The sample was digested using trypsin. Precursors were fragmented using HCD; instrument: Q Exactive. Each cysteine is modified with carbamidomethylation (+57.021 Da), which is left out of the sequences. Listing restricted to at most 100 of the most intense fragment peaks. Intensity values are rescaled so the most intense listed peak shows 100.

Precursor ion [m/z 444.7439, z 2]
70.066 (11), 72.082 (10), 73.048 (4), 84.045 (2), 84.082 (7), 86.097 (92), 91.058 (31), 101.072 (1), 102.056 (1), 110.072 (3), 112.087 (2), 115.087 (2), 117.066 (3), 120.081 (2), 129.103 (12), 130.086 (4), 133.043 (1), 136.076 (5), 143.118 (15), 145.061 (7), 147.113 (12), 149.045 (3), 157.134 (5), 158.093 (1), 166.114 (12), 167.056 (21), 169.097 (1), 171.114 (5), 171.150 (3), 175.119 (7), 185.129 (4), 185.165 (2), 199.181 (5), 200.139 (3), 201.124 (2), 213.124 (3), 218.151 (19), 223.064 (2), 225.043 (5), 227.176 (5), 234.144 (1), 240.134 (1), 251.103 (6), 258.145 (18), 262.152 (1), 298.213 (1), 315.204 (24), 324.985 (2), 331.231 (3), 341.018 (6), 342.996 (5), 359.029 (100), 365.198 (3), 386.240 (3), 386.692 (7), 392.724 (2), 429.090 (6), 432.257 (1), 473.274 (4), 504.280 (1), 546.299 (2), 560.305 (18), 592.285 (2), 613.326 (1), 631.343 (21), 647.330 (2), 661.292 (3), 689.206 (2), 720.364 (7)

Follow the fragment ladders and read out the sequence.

Charge 2+ and m/z 444.7439 put the neutral mass of the precursor at 887.473 Da.

The y series is read from the C-terminus and starts from water plus a proton (19.018):
y1 147.113: +128.095 = K
y2 218.151: +71.038 = A
y3 315.204: +97.053 = P
y4 386.240: +71.036 = A
y5 473.274: +87.034 = S
y6 560.305: +87.031 = S
y7 631.343: +71.038 = A
Delta (MH+ - last y): 257.14 = a gap, perhaps E + K, or R + T

Starting from a proton (1.007), the b series reads from the N-terminus:
b2 145.061: +144.054 = a gap, perhaps G + S
b3 258.145: +113.084 = L/I

Sequence with mass gaps: <144.054>LASSAPAK. L = Leu or Ile.

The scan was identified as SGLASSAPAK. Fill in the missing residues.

144.054 Da is SG, whose residues add up to 144.053.
The whole peptide comes to 887.471 Da, against 887.473 measured.

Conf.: near certain, 99%
Labelled peaks: 70.066 (imm. P) | 84.082 (imm. K-NH3) | 86.097 (imm. L/I) | 117.066 (a2) | 129.103 (y1-H2O) | 130.086 (y1-NH3) | 143.118 (internal GL-CO) | 145.061 (b2) | 147.113 (y1) | 157.134 (internal LA-CO) | 169.097 (internal AP) | 171.114 (internal GL) | 185.129 (internal LA) | 200.139 (y2-H2O) | 201.124 (y2-NH3) | 218.151 (y2) | 240.134 (b3-H2O) | 258.145 (b3) | 315.204 (y3) | 386.240 (y4) | 473.274 (y5) | 560.305 (y6) | 613.326 (y7-H2O) | 631.343 (y7)